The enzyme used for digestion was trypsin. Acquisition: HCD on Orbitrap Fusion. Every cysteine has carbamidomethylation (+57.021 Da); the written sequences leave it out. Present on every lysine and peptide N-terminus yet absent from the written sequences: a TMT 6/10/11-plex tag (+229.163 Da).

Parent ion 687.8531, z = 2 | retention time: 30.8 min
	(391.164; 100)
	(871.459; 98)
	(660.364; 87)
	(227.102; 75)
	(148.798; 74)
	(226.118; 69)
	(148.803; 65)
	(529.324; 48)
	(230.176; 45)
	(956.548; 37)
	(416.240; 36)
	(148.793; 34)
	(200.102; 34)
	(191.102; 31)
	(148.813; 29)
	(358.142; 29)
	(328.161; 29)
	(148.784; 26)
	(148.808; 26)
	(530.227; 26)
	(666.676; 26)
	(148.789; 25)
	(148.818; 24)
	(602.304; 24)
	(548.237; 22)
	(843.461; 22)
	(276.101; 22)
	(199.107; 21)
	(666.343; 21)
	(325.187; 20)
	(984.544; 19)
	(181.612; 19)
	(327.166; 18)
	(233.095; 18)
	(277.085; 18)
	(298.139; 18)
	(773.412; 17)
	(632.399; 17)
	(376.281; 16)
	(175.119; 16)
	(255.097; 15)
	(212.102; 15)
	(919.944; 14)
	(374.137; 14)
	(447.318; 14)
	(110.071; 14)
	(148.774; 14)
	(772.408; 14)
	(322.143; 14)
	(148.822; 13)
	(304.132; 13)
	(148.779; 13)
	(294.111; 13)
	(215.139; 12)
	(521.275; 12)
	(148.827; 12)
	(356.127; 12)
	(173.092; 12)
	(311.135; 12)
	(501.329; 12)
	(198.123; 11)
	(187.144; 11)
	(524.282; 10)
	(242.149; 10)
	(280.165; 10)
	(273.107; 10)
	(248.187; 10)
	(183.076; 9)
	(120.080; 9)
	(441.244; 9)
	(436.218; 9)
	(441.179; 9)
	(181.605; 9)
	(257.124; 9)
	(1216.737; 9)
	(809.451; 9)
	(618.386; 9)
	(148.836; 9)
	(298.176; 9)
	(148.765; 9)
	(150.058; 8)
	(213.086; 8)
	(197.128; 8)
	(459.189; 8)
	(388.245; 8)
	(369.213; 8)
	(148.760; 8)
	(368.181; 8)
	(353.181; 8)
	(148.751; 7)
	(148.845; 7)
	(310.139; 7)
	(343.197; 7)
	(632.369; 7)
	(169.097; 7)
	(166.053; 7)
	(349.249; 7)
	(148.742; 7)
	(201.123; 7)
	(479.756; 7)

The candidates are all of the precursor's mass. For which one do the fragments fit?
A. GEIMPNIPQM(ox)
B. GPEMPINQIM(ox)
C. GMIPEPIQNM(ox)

Which one? A, GEIMPNIPQM(ox). For the b and y ions, the match counts are 8 for A, 1 for B and 1 for C.

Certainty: almost certain
Annotation: y1 166.053, y2-H2O 276.101, y2-NH3 277.085, y2 294.111, int. PNI 325.187, y3-CH4SO 327.166, y3-NH3 374.137, a2 388.245, y3 391.164, b2 416.240, a3 501.329, b3 529.324, a4 632.369, b4 660.364, a6 843.461, b6 871.459, a7 956.548, b7 984.544